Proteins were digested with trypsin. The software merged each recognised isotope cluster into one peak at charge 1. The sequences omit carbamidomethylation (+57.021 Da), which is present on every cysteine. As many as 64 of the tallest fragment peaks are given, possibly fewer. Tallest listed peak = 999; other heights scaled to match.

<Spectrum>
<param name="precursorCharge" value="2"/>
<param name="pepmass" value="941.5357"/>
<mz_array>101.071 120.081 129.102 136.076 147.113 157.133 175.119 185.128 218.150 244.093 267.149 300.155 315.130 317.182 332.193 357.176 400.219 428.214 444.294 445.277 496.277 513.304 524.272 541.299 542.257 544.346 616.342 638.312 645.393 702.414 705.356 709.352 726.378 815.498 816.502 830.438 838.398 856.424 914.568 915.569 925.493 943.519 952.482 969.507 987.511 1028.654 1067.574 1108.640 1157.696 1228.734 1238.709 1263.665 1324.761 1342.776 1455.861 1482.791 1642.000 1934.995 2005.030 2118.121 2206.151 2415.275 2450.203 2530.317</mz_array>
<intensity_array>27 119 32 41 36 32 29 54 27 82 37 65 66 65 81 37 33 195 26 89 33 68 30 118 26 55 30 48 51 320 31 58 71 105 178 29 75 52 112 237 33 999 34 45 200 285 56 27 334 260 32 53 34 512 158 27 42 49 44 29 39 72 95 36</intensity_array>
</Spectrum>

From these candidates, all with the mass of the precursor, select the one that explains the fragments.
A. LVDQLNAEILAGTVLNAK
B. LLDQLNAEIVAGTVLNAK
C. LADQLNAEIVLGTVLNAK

Answer: C

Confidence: high
Matched peaks:
101.071: imm. Q
129.102: y1-H2O
147.113: y1
157.133: a2
185.128: b2
218.150: y2
300.155: b3
315.130: internal ADQ
332.193: y3
357.176: internal DQL
400.219: a4
428.214: b4
445.277: y4
513.304: a5
524.272: b5-NH3
541.299: b5
544.346: y5
638.312: b6-NH3
645.393: y6
702.414: y7
709.352: b7-NH3
726.378: b7
815.498: y8
838.398: b8-NH3
914.568: y9
1067.574: b10